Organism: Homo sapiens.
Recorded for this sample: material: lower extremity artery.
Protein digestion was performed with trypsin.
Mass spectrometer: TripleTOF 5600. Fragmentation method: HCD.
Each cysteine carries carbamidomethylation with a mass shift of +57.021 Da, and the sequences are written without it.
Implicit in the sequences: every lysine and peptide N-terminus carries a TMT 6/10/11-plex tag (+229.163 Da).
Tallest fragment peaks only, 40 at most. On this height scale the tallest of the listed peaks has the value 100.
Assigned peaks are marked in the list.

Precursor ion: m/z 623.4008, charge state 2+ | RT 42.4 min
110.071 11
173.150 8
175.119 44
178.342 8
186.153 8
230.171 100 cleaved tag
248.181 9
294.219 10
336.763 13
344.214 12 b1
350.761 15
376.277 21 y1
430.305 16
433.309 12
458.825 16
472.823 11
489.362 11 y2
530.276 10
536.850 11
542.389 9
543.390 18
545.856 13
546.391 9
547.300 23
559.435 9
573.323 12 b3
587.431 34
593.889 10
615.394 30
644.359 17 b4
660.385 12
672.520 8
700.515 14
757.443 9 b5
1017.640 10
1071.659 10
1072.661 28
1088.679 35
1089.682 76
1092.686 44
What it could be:
1) NTQAILK | 90%
Elemental formula: C50[13C]8H102N12[15N]2O15
Calculated mass: 1244.7858 Da
Share of listed intensity explained: 23%
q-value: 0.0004
From protein: Myosin-1 (MYH1, P12882)
Residues: 1649-1655
Species: Homo sapiens
Stretches of unproven order: T2-Q3